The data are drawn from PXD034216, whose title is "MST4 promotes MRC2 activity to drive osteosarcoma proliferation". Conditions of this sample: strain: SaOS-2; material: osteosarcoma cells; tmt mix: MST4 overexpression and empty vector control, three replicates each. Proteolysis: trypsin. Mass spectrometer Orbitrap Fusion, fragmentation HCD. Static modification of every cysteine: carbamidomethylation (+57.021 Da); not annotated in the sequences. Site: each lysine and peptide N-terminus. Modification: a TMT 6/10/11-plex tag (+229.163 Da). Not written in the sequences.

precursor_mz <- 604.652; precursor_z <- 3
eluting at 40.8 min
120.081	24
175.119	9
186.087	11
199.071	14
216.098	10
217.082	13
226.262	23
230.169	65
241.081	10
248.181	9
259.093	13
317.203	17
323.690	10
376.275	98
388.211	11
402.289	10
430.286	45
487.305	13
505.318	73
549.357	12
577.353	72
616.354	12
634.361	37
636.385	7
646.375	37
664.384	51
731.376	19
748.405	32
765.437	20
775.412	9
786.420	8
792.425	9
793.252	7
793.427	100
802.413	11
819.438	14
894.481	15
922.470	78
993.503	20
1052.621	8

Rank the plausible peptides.
SLFSEEAANEEK (prob. 0.99)

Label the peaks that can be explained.
376.275 -> y1 | 505.318 -> y2 | 634.361 -> y3 | 748.405 -> y4 | 819.438 -> y5 | 317.203 -> b1 | 430.286 -> b2 | 577.353 -> b3 | 664.384 -> b4 | 793.427 -> b5 | 922.470 -> b6 | 993.503 -> b7 | 487.305 -> y2-H2O | 616.354 -> y3-H2O | 731.376 -> y4-NH3 | 802.413 -> y5-NH3 | 646.375 -> b4-H2O | 775.412 -> b5-H2O | 402.289 -> a2 | 549.357 -> a3 | 765.437 -> a5 | 894.481 -> a6 | 186.087 -> internal-AN | 199.071 -> internal-SE-H2O | 217.082 -> internal-SE | 241.081 -> internal-EE-H2O | 259.093 -> internal-EE | 120.081 -> imm F | 230.169 -> whole tag